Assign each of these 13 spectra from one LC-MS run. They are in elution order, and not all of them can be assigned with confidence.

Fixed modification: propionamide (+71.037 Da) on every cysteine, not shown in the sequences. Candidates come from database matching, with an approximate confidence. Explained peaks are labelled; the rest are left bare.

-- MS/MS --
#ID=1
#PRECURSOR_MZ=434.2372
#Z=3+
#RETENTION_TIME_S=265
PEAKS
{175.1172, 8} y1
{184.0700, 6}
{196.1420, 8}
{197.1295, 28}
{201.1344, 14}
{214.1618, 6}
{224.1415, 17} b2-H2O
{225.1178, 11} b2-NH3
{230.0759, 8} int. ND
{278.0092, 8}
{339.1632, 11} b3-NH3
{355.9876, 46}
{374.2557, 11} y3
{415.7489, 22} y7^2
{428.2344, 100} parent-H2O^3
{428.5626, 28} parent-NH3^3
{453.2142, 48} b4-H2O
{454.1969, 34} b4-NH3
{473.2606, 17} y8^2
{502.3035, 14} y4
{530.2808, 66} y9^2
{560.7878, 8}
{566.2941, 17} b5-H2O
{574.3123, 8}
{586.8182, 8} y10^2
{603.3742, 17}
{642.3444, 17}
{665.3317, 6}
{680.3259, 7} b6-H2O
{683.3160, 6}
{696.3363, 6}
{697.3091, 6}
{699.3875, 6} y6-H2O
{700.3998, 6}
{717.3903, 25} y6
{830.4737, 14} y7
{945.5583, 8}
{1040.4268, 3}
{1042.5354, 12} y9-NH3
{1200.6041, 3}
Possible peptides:
1. QLNDINTQKAR (confident, 99%)

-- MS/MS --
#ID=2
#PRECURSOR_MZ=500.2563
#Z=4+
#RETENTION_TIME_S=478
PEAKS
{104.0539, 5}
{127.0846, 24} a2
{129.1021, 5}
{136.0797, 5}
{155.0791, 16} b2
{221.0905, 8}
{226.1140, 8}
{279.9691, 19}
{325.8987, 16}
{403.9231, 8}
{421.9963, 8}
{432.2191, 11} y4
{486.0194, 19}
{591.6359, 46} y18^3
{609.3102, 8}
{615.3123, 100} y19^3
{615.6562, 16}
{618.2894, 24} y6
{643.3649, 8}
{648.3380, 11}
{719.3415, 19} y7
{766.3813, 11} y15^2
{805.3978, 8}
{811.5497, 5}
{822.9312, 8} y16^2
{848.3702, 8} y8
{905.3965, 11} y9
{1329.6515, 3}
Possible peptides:
1. GPAGALGIRGDKGETGEAGER (probable, 90%)
Source protein: Collagen alpha-1(I) chain (col1a1a, A0A8C4NXC0)

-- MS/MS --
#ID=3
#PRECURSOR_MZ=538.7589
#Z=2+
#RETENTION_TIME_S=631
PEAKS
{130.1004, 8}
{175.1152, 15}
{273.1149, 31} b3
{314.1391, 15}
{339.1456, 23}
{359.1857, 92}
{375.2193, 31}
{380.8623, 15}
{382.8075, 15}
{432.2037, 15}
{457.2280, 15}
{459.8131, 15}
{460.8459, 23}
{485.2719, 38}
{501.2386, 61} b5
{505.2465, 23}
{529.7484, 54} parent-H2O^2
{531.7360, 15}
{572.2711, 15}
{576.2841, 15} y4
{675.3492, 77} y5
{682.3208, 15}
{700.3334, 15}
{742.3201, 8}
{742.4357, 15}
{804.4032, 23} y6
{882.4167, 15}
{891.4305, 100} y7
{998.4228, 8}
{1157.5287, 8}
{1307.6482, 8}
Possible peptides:
1. ANSEVSQWR (confident, 98%)
Source protein: Myosin heavy chain, fast skeletal muscle (LOC127352666, A0A8C4HIK8)

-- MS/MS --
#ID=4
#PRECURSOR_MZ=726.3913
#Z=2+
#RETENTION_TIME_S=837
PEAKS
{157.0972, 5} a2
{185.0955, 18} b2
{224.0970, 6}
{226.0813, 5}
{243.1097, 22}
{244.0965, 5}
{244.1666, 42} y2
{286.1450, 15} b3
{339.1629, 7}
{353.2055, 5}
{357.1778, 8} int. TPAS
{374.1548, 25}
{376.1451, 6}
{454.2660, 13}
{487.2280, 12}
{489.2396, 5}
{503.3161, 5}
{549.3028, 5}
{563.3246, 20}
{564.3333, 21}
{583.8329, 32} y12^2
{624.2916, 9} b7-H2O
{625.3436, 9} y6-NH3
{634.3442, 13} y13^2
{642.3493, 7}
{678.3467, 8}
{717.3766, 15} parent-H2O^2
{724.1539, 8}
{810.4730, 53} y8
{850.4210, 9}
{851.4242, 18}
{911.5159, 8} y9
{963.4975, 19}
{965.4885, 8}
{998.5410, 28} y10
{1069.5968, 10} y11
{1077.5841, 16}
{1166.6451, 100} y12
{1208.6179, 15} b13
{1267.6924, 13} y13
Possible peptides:
1. SPTPASTPASTPIPK (confident, 99%)
Source protein: Myomesin 2a (myom2a, A0A8C4HV11)

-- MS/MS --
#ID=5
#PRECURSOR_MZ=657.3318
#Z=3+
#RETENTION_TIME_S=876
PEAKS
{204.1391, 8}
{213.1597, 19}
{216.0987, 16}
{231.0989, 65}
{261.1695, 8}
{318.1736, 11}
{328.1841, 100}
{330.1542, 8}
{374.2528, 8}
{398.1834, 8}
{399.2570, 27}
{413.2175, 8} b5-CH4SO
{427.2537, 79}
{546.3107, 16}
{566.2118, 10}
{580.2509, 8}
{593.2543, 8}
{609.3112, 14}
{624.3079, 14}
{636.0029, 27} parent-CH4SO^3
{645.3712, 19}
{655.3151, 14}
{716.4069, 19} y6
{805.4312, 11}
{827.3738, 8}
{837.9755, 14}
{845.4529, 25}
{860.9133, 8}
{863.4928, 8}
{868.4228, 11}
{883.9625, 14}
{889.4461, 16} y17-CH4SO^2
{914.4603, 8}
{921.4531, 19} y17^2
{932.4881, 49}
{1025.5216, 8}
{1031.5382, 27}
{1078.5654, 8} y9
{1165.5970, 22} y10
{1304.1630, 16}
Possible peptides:
1. KGGSM(ox)QTVSSQFRENLGK (probable, 90%)

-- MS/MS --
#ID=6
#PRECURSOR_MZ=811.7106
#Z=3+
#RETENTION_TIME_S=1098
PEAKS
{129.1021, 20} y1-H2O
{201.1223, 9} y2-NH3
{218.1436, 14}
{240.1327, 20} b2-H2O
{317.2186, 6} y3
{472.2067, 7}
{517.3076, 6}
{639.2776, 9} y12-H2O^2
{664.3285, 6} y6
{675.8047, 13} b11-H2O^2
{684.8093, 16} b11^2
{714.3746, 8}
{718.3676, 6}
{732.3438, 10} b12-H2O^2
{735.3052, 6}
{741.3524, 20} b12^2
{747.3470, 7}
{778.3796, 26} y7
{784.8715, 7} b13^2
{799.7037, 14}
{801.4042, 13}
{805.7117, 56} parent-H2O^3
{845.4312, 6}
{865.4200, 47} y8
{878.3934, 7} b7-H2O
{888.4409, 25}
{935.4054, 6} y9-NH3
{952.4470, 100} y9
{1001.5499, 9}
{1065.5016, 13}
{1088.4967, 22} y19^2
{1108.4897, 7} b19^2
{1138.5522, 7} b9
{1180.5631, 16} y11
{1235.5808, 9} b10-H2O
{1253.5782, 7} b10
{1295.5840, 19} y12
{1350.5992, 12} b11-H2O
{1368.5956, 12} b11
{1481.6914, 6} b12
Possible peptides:
1. EKSEYKMEIDDLSSNMESVAK (possible, 50%)
2. EKSEYKMEIDDLSSNM(ox)EAVAK (possible, 40%)
More than one sequence is compatible with the scan.

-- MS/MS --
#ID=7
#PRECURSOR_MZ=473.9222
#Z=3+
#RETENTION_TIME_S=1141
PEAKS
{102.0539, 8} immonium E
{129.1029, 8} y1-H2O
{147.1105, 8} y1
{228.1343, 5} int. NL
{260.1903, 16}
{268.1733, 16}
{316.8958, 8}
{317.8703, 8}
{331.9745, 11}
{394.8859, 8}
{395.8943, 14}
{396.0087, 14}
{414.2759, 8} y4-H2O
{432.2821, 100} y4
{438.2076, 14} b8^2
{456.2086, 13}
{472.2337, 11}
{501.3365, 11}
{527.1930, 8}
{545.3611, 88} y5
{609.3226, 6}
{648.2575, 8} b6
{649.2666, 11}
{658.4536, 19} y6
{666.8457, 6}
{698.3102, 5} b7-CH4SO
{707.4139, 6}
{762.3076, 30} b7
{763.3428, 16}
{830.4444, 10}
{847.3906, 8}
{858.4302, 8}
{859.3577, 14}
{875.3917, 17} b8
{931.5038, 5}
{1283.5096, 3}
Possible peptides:
1. AM(ox)KGDENLIATLK (probable, 90%)
Source protein: Synaptopodin 2-like protein (myoz1a, A0A8C4EC90)

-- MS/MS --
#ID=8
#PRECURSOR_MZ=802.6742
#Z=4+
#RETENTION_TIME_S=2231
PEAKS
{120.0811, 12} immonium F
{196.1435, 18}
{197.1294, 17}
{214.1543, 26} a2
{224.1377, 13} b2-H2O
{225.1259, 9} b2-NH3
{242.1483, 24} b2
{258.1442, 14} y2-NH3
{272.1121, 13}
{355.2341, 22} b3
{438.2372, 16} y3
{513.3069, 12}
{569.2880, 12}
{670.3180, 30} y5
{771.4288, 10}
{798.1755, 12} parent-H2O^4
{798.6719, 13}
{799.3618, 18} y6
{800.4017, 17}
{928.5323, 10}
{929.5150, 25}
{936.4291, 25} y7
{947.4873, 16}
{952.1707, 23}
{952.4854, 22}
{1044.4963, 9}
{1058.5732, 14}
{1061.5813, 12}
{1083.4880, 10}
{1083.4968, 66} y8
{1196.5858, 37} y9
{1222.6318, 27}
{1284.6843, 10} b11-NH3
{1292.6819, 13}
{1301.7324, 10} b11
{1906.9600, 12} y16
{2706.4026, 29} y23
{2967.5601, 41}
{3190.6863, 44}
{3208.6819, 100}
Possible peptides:
1. QLLFTADDRIKPCIGGVILFHETMYQK (probable, 90%)

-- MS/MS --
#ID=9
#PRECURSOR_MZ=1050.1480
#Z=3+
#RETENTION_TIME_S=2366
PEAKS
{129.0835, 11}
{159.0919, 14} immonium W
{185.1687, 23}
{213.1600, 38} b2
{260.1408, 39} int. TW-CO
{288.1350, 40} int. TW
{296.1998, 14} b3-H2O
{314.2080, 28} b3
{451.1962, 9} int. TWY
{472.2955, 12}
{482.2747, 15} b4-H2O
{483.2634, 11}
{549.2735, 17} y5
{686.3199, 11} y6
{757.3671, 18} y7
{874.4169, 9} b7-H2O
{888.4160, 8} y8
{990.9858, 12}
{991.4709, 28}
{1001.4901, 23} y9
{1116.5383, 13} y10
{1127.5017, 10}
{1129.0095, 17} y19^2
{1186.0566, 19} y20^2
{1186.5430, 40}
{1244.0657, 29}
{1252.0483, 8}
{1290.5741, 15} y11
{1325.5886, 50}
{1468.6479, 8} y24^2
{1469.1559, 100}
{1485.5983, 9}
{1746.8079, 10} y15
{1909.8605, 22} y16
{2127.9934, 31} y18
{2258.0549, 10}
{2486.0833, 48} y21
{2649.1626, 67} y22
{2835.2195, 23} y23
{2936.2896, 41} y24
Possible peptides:
1. LVTWYDNEFAYSNRVCDLMAHMAAKE (confident, 99%)

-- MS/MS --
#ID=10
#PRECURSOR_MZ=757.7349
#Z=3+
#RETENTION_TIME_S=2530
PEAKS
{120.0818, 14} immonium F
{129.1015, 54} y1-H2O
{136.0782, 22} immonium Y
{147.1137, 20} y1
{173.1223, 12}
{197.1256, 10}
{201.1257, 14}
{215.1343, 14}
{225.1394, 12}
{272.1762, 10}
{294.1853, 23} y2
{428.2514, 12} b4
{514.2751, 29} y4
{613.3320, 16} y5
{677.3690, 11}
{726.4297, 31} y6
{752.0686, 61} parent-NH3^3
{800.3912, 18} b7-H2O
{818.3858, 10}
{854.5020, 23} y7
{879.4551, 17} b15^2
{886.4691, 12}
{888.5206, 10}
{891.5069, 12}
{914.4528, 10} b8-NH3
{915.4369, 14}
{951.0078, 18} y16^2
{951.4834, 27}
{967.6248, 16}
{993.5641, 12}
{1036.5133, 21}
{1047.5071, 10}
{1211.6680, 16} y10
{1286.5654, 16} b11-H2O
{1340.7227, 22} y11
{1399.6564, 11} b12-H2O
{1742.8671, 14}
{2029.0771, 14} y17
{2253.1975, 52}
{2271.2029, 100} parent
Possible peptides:
1. ELKGFENIEEDIKLVGYFK (confident, 99%)
Source protein: Calsequestrin (casq1a, A0A8C4I898)

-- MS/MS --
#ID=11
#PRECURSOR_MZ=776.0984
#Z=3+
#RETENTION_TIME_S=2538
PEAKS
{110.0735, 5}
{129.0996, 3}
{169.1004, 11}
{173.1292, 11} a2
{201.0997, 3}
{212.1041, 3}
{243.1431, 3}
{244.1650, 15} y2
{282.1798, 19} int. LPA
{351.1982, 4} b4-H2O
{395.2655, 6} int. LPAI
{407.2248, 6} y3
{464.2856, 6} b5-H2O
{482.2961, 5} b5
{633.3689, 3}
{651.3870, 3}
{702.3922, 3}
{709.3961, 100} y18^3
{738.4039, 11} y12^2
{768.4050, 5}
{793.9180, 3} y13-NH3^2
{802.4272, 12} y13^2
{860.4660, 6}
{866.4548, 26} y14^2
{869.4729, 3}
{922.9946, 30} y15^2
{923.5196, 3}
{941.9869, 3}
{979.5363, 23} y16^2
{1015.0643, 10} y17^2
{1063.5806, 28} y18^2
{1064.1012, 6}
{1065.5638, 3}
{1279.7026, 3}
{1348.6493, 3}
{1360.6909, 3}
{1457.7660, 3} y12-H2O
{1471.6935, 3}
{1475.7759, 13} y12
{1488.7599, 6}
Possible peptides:
1. SLPAILQQPVTIREIMEYPK (probable, 90%)

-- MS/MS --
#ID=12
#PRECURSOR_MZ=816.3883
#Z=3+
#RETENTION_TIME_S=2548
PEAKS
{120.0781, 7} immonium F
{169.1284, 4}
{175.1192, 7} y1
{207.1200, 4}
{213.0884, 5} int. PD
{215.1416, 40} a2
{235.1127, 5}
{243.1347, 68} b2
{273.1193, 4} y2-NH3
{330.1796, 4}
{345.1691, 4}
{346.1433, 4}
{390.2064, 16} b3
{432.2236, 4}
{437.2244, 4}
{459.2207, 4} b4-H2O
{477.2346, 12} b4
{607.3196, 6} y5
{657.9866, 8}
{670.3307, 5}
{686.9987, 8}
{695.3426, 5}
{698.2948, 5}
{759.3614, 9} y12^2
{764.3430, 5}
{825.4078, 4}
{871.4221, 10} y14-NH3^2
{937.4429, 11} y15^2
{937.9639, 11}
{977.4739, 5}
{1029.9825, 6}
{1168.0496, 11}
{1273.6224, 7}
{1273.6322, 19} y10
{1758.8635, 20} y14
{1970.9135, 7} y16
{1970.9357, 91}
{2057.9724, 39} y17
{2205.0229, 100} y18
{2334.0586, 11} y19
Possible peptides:
1. IEFSPDQIEDYREAFGLFDR (confident, 99%)
Source protein: Myosin, light chain 1, alkali; skeletal, fast (myl1, A0A8C4DMM2)

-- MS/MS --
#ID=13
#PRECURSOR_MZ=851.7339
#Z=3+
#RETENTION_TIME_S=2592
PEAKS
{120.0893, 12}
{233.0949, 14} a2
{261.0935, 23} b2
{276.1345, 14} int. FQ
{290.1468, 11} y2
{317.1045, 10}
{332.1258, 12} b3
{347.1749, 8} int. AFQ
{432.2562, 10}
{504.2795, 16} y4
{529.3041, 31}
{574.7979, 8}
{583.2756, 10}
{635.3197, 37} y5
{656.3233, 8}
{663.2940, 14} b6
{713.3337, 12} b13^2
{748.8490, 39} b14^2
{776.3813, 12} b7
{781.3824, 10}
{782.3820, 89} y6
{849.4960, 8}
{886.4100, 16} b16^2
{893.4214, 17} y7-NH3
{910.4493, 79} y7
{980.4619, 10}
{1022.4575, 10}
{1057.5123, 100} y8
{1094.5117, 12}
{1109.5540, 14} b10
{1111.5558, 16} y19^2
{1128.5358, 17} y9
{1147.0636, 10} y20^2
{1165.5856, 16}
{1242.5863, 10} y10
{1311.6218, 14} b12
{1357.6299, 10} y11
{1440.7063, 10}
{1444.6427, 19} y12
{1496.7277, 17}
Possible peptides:
1. MEAPPHIFSVSDNAFQFMLTDR (confident, 99%)

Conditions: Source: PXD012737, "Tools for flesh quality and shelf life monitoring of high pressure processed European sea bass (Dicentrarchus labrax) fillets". The biological source of the sample is Dicentrarchus labrax. Sample details: run type: pooled QC. Protease for the digest: trypsin. Mass spectrometer: TripleTOF 5600.